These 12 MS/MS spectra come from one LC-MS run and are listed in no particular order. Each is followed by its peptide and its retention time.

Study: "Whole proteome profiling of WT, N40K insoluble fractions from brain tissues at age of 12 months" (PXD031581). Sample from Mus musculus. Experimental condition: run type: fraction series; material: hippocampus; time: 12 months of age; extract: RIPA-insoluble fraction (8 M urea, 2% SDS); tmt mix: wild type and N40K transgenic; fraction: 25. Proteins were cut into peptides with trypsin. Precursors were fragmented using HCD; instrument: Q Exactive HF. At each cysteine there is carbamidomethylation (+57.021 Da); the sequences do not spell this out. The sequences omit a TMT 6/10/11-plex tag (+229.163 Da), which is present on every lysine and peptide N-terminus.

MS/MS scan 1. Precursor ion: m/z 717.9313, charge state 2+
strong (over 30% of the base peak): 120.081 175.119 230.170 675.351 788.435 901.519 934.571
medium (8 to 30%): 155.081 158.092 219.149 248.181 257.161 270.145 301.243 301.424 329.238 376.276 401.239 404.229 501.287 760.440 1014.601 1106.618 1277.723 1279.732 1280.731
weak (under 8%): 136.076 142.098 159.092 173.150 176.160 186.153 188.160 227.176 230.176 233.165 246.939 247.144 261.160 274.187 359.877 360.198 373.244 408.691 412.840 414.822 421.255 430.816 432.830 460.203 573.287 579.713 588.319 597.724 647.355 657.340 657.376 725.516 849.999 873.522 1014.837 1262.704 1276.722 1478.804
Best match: VGDSSLLIFVR
Confidence: 99%
Fragment ions: 230.170 cleaved tag, 175.119 y1, 901.519 b7, 675.351 b5, 788.435 b6, 120.081 F immonium, 934.571 y8, 501.287 b3, 301.243 a1, 1014.601 b8, 329.238 b1, 158.092 y1-NH3, 257.161 y2-NH3, 760.440 a6, 219.149 int FV-CO, 404.229 y3-NH3, 401.239 int SSLL, 1106.618 y10, 647.355 a5, 421.255 y3, 873.522 a7, 588.319 b4, 274.187 y2, 227.176 int LL, 261.160 int IF, 247.144 int FV, 233.165 int IF-CO, 657.340 b5-H2O
Recorded at 91.2 min

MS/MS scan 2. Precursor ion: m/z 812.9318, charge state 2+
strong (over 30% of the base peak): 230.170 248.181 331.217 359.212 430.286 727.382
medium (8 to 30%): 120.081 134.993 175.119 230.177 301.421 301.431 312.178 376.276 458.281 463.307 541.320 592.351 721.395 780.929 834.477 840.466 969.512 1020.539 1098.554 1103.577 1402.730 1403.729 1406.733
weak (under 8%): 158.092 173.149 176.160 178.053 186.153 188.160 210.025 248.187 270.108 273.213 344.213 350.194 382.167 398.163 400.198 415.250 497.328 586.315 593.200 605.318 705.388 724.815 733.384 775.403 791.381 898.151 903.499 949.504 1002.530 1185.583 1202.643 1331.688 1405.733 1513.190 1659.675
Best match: EVM(+15.99)ADLEESK
Confidence: 99%
Fragment ions: 230.170 cleaved tag, 430.286 a2, 359.212 b1, 727.382 b5-CH4SO, 331.217 a1, 780.929 prec-CH4SO(2+), 458.281 b2, 463.307 y2, 376.276 y1, 834.477 y5, 592.351 y3, 721.395 y4, 969.512 b7-CH4SO, 541.320 b3-CH4SO, 1020.539 y7, 1098.554 b8-CH4SO, 1103.577 y8-CH4SO, 840.466 b6-CH4SO, 1202.643 y9-CH4SO, 791.381 b5, 949.504 y6, 605.318 b3, 1185.583 b9-CH4SO, 1002.530 y7-H2O
Recorded at 41.3 min

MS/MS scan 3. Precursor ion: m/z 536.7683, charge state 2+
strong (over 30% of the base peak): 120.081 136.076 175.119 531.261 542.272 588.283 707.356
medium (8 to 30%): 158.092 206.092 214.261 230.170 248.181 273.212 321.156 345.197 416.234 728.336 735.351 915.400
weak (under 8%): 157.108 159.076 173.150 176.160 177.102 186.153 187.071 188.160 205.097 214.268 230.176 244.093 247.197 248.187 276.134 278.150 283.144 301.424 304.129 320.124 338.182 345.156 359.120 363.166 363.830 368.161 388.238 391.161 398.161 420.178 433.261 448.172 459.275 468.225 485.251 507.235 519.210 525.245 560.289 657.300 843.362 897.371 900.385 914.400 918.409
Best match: DADGFYR
Confidence: 99%
Fragment ions: 136.076 Y immonium, 542.272 y4, 175.119 y1, 588.283 b4, 120.081 F immonium, 531.261 b3, 707.356 a5, 321.156 y2-NH3, 158.092 y1-NH3, 728.336 y6, 230.170 cleaved tag, 345.197 b1, 735.351 b5, 416.234 b2, 177.102 int GF-CO, 388.238 a2, 525.245 y4-NH3, 244.093 int ADG, 338.182 y2, 187.071 int AD, 468.225 y3-NH3, 320.124 int DGF, 657.300 y5, 159.076 int AD-CO, 205.097 int GF, 368.161 int GFY, 157.108 y1-H2O, 391.161 int ADGF, 485.251 y3, 560.289 a4
Recorded at 27.7 min

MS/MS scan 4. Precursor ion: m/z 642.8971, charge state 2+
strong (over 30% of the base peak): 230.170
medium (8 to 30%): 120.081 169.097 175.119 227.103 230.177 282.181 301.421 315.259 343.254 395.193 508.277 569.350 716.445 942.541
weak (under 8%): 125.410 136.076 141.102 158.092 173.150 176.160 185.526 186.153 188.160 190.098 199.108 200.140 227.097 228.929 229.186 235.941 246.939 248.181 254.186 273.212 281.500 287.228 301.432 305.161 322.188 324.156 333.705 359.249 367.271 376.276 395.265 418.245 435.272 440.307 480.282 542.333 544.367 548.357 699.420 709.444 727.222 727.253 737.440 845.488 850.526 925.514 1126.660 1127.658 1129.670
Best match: IPEPALIFR
Confidence: 99%
Fragment ions: 230.170 cleaved tag, 315.259 a1, 942.541 y8, 716.445 y6, 282.181 int PAL, 175.119 y1, 343.254 b1, 395.193 int PEPA, 508.277 int PEPAL, 120.081 F immonium, 569.350 b3, 737.440 b5, 395.265 int PALI, 322.188 y2, 305.161 y2-NH3, 435.272 y3, 158.092 y1-NH3, 699.420 y6-NH3, 925.514 y8-NH3, 324.156 int PEP, 850.526 b6, 845.488 y7, 542.333 int PALIF, 548.357 y4, 418.245 y3-NH3, 709.444 a5, 440.307 b2
Recorded at 89.8 min

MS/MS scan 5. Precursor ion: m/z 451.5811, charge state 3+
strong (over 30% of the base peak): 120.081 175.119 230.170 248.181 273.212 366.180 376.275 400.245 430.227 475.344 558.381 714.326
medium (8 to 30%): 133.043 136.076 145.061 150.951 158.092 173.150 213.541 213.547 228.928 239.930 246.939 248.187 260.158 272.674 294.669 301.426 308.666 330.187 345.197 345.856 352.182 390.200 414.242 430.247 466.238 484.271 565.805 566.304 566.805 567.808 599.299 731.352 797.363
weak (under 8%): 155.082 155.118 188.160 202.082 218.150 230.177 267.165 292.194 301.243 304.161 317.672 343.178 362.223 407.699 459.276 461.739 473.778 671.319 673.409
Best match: DRDDM(+15.99)VK
Confidence: 99%
Fragment ions: 376.275 y1, 230.170 cleaved tag, 366.180 b4(2+), 714.326 b4-NH3, 558.381 y3-CH4SO, 475.344 y2, 308.666 b3(2+), 345.197 b1, 430.247 prec-CH4SO(3+), 599.299 b3-NH3, 731.352 b4, 484.271 b2-NH3, 673.409 y4-CH4SO
Recorded at 18.3 min

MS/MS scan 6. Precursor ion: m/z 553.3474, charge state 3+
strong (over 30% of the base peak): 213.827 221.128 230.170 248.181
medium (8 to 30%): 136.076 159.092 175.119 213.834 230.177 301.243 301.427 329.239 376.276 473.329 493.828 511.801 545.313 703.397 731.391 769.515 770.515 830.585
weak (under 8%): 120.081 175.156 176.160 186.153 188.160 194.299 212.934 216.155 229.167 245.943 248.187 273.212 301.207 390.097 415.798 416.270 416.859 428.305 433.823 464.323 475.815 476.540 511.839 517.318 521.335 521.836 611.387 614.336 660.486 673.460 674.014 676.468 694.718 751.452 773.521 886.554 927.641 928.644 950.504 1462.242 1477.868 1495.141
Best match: VSEWPPKK
Confidence: 99%
Fragment ions: 230.170 cleaved tag, 159.092 W immonium, 545.313 b3, 376.276 y1, 731.391 b4, 301.243 a1, 329.239 b1, 703.397 a4, 830.585 y3, 464.323 y4(2+), 928.644 y4 13C, 927.641 y4, 416.270 b2, 517.318 a3, 415.798 y3(2+)
Recorded at 47.4 min

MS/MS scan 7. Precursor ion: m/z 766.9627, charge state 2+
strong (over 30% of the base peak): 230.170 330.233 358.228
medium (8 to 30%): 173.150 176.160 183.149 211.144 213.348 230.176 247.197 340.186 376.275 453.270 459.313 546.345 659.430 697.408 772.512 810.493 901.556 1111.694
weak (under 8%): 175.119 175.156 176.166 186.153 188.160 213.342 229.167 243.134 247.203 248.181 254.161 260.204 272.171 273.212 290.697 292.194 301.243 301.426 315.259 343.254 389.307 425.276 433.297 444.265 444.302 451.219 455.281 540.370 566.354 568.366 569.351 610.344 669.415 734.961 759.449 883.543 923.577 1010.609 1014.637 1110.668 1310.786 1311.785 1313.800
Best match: QPIELLSM(+15.99)K
Confidence: 99%
Fragment ions: 230.170 cleaved tag, 358.228 b1, 330.233 a1, 546.345 y3-CH4SO, 1111.694 y8-CH4SO, 697.408 b4, 340.186 int PIE, 453.270 int PIEL, 376.275 y1, 659.430 y4-CH4SO, 810.493 b5, 459.313 y2-CH4SO, 772.512 y5-CH4SO, 901.556 y6-CH4SO, 734.961 prec-CH4SO(2+), 923.577 b6, 540.370 a3, 568.366 b3, 669.415 a4, 455.281 b2, 566.354 int PIELL, 610.344 y3, 1010.609 b7, 1014.637 y7-CH4SO
Recorded at 77.7 min

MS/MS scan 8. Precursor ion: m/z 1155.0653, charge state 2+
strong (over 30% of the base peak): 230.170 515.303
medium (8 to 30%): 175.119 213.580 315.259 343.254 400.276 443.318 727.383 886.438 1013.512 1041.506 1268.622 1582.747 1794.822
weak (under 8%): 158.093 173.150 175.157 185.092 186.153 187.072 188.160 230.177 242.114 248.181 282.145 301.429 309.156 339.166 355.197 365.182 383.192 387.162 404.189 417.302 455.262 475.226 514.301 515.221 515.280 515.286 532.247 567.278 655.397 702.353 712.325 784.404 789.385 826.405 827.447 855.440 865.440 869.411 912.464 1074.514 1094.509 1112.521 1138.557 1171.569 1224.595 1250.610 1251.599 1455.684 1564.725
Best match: LGDPDGAGEPPSTPSGLGAGGDR
Confidence: 99%
Fragment ions: 515.303 b3, 230.170 cleaved tag, 1268.622 y14, 175.119 y1, 727.383 b5, 315.259 a1, 886.438 y10, 343.254 b1, 1794.822 y20, 1582.747 y18, 1041.506 b9, 400.276 b2, 1013.512 a9, 1251.599 y14-NH3, 702.353 y8, 784.404 b6, 855.440 b7, 515.221 y6-NH3, 355.197 int PSGL, 532.247 y6, 912.464 b8, 404.189 y4, 827.447 a7, 242.114 int PSG, 387.162 y4-NH3, 789.385 y9, 1250.610 y14-H2O, 475.226 y5, 869.411 y10-NH3, 1171.569 y13, 282.145 int PPS, 158.093 y1-NH3, 1074.514 y12, 1564.725 y18-H2O, 187.072 int GE, 185.092 int PS, 383.192 int PPST, 1138.557 b10, 567.278 int PPSTPS
Recorded at 49.9 min

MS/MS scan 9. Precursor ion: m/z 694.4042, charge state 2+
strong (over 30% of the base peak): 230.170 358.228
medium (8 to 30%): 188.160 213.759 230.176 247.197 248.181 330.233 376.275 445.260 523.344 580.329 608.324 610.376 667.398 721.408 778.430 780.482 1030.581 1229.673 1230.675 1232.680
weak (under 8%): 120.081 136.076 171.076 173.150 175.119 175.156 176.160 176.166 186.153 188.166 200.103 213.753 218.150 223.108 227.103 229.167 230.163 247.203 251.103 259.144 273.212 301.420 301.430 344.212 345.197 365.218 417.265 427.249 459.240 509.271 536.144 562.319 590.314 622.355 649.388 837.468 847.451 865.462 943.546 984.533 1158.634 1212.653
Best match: QSYLGSFK
Confidence: 99%
Fragment ions: 230.170 cleaved tag, 358.228 b1, 445.260 b2, 667.398 y4, 608.324 b3, 330.233 a1, 376.275 y1, 580.329 a3, 721.408 b4, 523.344 y2, 780.482 y5, 610.376 y3, 1030.581 y7, 778.430 b5, 865.462 b6, 417.265 a2, 943.546 y6, 590.314 b3-H2O, 837.468 a6, 136.076 Y immonium, 427.249 b2-H2O, 251.103 int SY, 847.451 b6-H2O, 223.108 int SY-CO, 120.081 F immonium, 649.388 y4-H2O
Recorded at 57.9 min

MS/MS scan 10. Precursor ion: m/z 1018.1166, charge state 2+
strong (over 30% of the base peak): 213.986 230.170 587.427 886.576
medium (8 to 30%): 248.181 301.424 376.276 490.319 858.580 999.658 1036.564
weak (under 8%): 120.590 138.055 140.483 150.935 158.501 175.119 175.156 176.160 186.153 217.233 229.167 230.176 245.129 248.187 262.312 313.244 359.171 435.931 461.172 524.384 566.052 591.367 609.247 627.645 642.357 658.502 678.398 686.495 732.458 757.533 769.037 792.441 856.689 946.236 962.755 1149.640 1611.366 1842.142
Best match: KVAEIPFNSTNK
Confidence: 99%
Fragment ions: 230.170 cleaved tag, 886.576 b4, 587.427 b1, 1036.564 y7, 376.276 y1, 999.658 b5, 858.580 a4, 490.319 y2, 658.502 a2, 678.398 y4, 686.495 b2, 359.171 int PFN, 591.367 y3, 757.533 b3, 792.441 y5, 1149.640 y8
Recorded at 60.3 min

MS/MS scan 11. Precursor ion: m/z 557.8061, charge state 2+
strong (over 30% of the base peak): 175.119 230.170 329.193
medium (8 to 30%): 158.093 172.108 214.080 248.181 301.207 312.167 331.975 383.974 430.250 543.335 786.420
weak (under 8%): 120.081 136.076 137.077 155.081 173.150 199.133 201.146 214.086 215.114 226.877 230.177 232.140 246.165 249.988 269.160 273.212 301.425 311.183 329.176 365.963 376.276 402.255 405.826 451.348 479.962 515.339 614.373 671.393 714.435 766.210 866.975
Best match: AELAGDPGR
Confidence: 99%
Fragment ions: 329.193 y3, 175.119 y1, 230.170 cleaved tag, 430.250 b2, 786.420 b6, 312.167 y3-NH3, 543.335 b3, 158.093 y1-NH3, 301.207 b1, 273.212 a1, 155.081 int PG, 402.255 a2, 671.393 b5, 215.114 y2-NH3, 311.183 y3-H2O, 515.339 a3, 614.373 b4, 232.140 y2
Recorded at 23.0 min

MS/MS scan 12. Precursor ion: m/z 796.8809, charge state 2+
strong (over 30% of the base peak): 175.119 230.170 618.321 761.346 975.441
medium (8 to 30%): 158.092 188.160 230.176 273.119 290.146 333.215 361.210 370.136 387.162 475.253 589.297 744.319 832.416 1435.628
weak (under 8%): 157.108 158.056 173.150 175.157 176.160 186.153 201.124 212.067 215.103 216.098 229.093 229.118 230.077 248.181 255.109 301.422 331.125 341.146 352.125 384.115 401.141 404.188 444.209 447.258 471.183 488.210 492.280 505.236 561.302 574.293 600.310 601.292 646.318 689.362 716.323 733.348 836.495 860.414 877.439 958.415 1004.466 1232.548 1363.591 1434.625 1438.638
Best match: MNNGDVDLTNDR
Confidence: 99%
Fragment ions: 175.119 y1, 230.170 cleaved tag, 618.321 y5, 761.346 b5, 975.441 b7, 832.416 y7, 361.210 b1, 333.215 a1, 158.092 y1-NH3, 475.253 b2, 387.162 y3-NH3, 273.119 y2-NH3, 744.319 b5-NH3, 589.297 b3, 290.146 y2, 646.318 b4, 505.236 y4, 488.210 y4-NH3, 230.077 int ND, 733.348 y6, 600.310 y5-H2O, 561.302 a3, 958.415 b7-NH3, 401.141 int NNGD, 404.188 y3, 215.103 int DV, 716.323 y6-NH3, 447.258 a2, 860.414 b6, 601.292 y5-NH3, 1004.466 y9, 1232.548 y11, 331.125 int TND, 229.093 int NN, 201.124 int DL-CO, 444.209 int DLTN, 157.108 y1-H2O, 216.098 int TN, 229.118 int DL
Recorded at 32.6 min